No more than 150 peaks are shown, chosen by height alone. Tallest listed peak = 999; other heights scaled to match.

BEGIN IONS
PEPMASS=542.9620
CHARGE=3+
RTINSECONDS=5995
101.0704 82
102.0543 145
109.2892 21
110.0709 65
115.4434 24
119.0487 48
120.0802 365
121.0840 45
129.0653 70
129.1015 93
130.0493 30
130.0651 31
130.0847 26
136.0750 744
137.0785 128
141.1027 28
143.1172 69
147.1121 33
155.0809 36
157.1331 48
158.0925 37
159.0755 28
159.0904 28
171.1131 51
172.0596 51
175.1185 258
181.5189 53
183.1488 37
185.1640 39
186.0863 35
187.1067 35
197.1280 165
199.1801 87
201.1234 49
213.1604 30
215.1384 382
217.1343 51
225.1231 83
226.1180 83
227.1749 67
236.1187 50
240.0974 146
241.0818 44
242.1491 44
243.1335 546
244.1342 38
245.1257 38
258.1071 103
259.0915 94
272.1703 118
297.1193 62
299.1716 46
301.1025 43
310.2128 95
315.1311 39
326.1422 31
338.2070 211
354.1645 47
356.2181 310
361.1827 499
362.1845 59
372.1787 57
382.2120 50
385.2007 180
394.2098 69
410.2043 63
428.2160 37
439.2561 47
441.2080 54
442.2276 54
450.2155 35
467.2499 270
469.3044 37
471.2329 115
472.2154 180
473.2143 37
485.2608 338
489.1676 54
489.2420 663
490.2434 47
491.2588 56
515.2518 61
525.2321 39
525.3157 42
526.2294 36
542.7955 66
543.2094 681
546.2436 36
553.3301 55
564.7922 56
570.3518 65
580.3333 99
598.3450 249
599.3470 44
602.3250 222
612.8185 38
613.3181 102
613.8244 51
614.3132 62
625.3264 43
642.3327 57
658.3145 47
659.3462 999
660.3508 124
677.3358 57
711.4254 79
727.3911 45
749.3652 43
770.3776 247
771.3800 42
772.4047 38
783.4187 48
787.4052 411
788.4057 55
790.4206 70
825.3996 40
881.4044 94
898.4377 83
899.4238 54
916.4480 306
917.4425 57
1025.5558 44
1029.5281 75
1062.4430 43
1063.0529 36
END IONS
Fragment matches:
659.3462,y6
489.2420,y4
243.1335,b2
361.1827,y3
787.4052,y7
215.1384,a2
485.2608,b4
356.2181,b3
916.4480,y8
467.2499,b4-H2O
175.1185,y1
598.3450,b5
770.3776,y7-NH3
602.3250,y5
338.2070,b3-H2O
385.2007,y7-H2O++
472.2154,y4-NH3
240.0974,int(EQ-H2O)
102.0543,a1
660.3508,y6 13C
471.2329,y4-H2O
258.1071,int(EQ)
580.3333,b5-H2O
199.1801,int(LI-CO)
225.1231,b2-H2O
898.4377,y8-H2O
101.0704,imm Q
711.4254,b6
1029.5281,y9
394.2098,y7++
143.1172,int(GL-CO)
227.1749,int(LI)
570.3518,a5
297.1193,int(EQG-H2O)
362.1845,y3 13C
788.4057,y7 13C
899.4238,y8-NH3
171.1131,int(GL)
236.1187,y4-H2O++
490.2434,y4 13C
299.1716,int(QGL)
1025.5558,b9
242.1491,int(LQ)
599.3470,b5 13C
771.3800,y7-NH3 13C
315.1311,int(EQG)
245.1257,y4++
244.1342,b2 13C
469.3044,int(LIEL)
473.2143,y4-NH3 13C
158.0925,y1-NH3
428.2160,int(LEQG)
450.2155,y8-NH3++
186.0863,int(QG)
Leading candidate: ELIELLEQGLQGER
Confidence in the match: secure, 99%
Not ruled out: -
Elemental formula: C70H119N19O25
Calculated mass: 1625.8625 Da
Bonds covered: 11 of 13
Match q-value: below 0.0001
Source protein: Clathrin heavy chain (TGME49_290950, S8G8J0)
Species: Toxoplasma gondii
Observed mass: 1625.864 Da

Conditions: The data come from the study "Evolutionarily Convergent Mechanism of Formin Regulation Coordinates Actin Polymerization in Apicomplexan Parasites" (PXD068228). organism=Toxoplasma gondii ME49. Recorded for this sample: strain: ME49; extract: in-gel tryptic digest. The protease used was trypsin. Instrument of acquisition: Orbitrap Eclipse.